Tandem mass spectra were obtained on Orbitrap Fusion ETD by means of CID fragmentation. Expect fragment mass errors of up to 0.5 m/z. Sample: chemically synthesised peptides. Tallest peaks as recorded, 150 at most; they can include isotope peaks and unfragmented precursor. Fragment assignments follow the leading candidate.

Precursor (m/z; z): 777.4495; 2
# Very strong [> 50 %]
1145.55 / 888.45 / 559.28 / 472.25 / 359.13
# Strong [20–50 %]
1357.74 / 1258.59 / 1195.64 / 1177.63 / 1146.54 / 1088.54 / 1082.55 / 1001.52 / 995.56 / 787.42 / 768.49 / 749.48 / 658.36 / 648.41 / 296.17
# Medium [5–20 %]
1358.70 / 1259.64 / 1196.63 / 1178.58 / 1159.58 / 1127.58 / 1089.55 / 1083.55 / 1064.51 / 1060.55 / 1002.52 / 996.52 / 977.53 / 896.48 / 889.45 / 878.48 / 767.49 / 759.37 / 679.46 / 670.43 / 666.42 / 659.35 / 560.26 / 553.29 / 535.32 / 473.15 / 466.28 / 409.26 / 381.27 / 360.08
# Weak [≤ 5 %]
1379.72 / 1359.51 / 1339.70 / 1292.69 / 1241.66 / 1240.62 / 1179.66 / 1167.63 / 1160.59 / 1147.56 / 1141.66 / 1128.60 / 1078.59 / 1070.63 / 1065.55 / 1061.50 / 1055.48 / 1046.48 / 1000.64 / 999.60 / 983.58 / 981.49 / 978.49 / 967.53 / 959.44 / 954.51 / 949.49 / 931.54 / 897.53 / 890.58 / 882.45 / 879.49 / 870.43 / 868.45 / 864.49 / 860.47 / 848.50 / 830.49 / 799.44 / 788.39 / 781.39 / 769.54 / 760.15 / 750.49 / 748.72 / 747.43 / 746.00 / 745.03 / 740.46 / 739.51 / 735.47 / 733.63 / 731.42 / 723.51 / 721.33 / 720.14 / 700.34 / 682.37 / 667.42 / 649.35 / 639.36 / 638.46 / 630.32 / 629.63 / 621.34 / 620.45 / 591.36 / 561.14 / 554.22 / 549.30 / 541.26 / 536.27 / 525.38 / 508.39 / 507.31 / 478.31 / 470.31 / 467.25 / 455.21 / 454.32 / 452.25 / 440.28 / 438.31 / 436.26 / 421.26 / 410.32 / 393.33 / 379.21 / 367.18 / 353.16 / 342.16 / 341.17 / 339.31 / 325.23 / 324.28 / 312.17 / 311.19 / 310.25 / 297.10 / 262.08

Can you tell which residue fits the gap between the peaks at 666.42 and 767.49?
Measured gap 101.07 versus residue mass 101.05: a match to threonine (T).

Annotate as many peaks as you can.
359.13 (y3); 472.25 (y4); 559.28 (y5); 658.36 (y6); 787.42 (y7); 888.45 (y8); 1001.52 (y9); 1088.54 (y10); 1145.55 (y11); 1258.59 (y12); 1357.74 (y13); 679.46 (y13²⁺); 296.17 (b3); 409.26 (b4); 466.28 (b5); 553.29 (b6); 666.42 (b7); 767.49 (b8); 896.48 (b9); 995.56 (b10); 1082.55 (b11); 1195.64 (b12); 341.17 (y3-H2O); 1070.63 (y10-H2O); 1127.58 (y11-H2O); 1240.62 (y12-H2O); 1339.70 (y13-H2O); 535.32 (b6-H2O); 648.41 (b7-H2O); 749.48 (b8-H2O); 878.48 (b9-H2O); 977.53 (b10-H2O); 1064.51 (b11-H2O); 1177.63 (b12-H2O); 381.27 (a4); 438.31 (a5); 768.49 (prec-H2O²⁺); 360.08 (y3 M+1); 410.32 (b4 M+1); 467.25 (b5 M+1); 473.15 (y4 M+1); 536.27 (b6-H2O M+1); 554.22 (b6 M+1); 560.26 (y5 M+1); 649.35 (b7-H2O M+1); 659.35 (y6 M+1); 667.42 (b7 M+1); 750.49 (b8-H2O M+1); 788.39 (y7 M+1); 879.49 (b9-H2O M+1); 889.45 (y8 M+1); 897.53 (b9 M+1); 978.49 (b10-H2O M+1); 996.52 (b10 M+1); 1002.52 (y9 M+1); 1065.55 (b11-H2O M+1); 1083.55 (b11 M+1); 1089.55 (y10 M+1); 1146.54 (y11 M+1); 1178.58 (b12-H2O M+1); 1196.63 (b12 M+1); 1259.64 (y12 M+1); 1358.70 (y13 M+1)

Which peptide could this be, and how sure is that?
PVVLGSLTEVSLPSR
Posterior probability: 99%
Other candidates: -